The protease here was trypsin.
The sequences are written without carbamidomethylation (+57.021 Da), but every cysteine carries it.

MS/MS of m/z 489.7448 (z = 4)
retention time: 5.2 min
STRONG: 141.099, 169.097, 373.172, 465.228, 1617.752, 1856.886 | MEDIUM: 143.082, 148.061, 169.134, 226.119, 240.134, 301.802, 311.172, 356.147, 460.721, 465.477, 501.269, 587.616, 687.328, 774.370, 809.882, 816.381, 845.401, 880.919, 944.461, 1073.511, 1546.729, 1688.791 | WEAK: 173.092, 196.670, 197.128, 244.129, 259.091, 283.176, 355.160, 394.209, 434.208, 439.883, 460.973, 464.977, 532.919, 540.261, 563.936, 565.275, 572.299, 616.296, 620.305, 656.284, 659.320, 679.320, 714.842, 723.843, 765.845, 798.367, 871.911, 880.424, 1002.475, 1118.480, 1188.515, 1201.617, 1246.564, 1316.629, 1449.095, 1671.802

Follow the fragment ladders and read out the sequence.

Since the precursor at m/z 489.7448 has charge 4+, its neutral mass is 1954.950 Da.

Start at 19.018 (water plus a proton) and follow the y series from the C-terminus:
y1 148.061: +129.043 = E
y3 373.172: +225.111 = possibly P + Q (order not shown)
y4 501.269: +128.097 = K
y5 616.296: +115.027 = D
y6 687.328: +71.032 = A
y7 816.381: +129.053 = E
y8 944.461: +128.080 = K
y9 1073.511: +129.050 = E
y10 1201.617: +128.106 = K
y11 1316.629: +115.012 = D
y13 1546.729: +230.100 = possibly E + T, or M + V (order not shown)
y14 1617.752: +71.023 = A
y15 1688.791: +71.039 = A
y17 1856.886: +168.095 = possibly A + P (order not shown)
Whole peptide (MH+) minus the last y ion: 99.07 = V

Sequence with mass gaps: V[gap 168.095]AA[gap 230.100]DKEKEADK[gap 225.111]E.

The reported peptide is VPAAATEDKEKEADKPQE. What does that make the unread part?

168.095 = PA (calculated 168.090)
230.100 = TE (calculated 230.090)
225.111 = PQ (calculated 225.111)
Its calculated mass is 1954.948 Da, and the precursor gives 1954.950.

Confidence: 99%
Peak annotations:
148.061,y1
373.172,y3
501.269,y4
616.296,y5
687.328,y6
816.381,y7
944.461,y8
1073.511,y9
1201.617,y10
1316.629,y11
1546.729,y13
1617.752,y14
1688.791,y15
880.424,y16^2+
1856.886,y17
464.977,y17^4+
197.128,b2
259.091,y2-NH3
355.160,y3-H2O
356.147,y3-NH3
798.367,y7-H2O
714.842,y12-NH3^2+
1671.802,y15-NH3
871.911,y16-NH3^2+
169.134,a2
143.082,int. AA
169.097,int. PA
173.092,int. AT
226.119,int. PQ
240.134,int. PAA
244.129,int. DK
311.172,int. PAAA